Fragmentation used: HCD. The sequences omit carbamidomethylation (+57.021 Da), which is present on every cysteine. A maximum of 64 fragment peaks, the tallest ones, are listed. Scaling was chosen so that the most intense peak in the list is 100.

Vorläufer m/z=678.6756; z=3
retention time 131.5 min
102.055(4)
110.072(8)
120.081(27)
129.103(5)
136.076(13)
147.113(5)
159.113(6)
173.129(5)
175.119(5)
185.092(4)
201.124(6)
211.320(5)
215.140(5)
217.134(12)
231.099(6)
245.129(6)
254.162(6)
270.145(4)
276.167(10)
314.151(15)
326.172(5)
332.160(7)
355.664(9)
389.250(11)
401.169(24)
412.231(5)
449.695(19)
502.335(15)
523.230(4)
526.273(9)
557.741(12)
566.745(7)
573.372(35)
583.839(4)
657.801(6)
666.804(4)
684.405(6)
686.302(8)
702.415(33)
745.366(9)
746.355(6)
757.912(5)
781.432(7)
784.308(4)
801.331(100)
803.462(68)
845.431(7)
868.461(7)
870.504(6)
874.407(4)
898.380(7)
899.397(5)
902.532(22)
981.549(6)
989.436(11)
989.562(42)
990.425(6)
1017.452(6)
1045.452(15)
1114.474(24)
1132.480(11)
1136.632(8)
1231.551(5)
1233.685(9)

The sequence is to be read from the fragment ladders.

The precursor is at m/z 678.6756, its charge is 3+, and its neutral mass is 2033.005 Da.

Stepping through the y ions from the C-terminus, beginning from water plus a proton (19.018):
y2 276.167: +257.149 = maybe E + K, or R + T; order not shown
y3 389.250: +113.083 = L/I
y4 502.335: +113.085 = L/I
y5 573.372: +71.037 = A
y6 702.415: +129.043 = E
y7 803.462: +101.047 = T
y8 902.532: +99.070 = V
y9 989.562: +87.030 = S
y10 1136.632: +147.070 = F
y11 1233.685: +97.053 = P
Gap from the last y ion to MH+: 800.33 = a stretch of undetermined residues

With a proton (1.007) as the starting point, the b ladder from the N-terminus reads:
b2 254.162: +253.155 = maybe P + R; order not shown
b4 412.231: +158.069 = maybe A + S, or G + T; order not shown
b5 526.273: +114.042 = N
b6 686.302: +160.029 = C(+57.02)
b7 801.331: +115.029 = D
b8 898.380: +97.049 = P
b9 1045.452: +147.072 = F
b10 1132.480: +87.028 = S
b11 1231.551: +99.071 = V

Putting the steps together: {253.155}{158.069}NCDPFSVTEALL{257.149}. This is not a full sequence. Read L as L or I.

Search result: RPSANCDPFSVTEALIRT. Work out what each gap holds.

RP weighs 253.154, for the gap of 253.155.
SA weighs 158.069, for the gap of 158.069.
RT weighs 257.149, for the gap of 257.149.
Peptide mass: 2033.000 Da (calculated).

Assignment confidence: very strong, 99%
Peak identities:
102.055	y(1)-H2O
120.081	Imm-F
173.129	int VT-CO
185.092	int PS
201.124	int VT
217.134	int PF-CO
231.099	int TE
245.129	int PF
254.162	b(2)
276.167	y(2)
314.151	int PFS-H2O
332.160	int PFS
389.250	y(3)
401.169	b(7)++
412.231	b(4)
449.695	b(8)++
502.335	y(4)
523.230	b(9)++
526.273	b(5)
557.741	b(10)-H2O++
566.745	b(10)++
573.372	y(5)
657.801	b(12)-H2O++
666.804	b(12)++
684.405	y(6)-H2O
686.302	b(6)
702.415	y(6)
746.355	y(13)-NH3++
784.308	b(7)-NH3
801.331	b(7)
803.462	y(7)
898.380	b(8)
902.532	y(8)
989.562	y(9)
1017.452	a(9)
1045.452	b(9)
1114.474	b(10)-H2O
1132.480	b(10)
1136.632	y(10)
1231.551	b(11)
1233.685	y(11)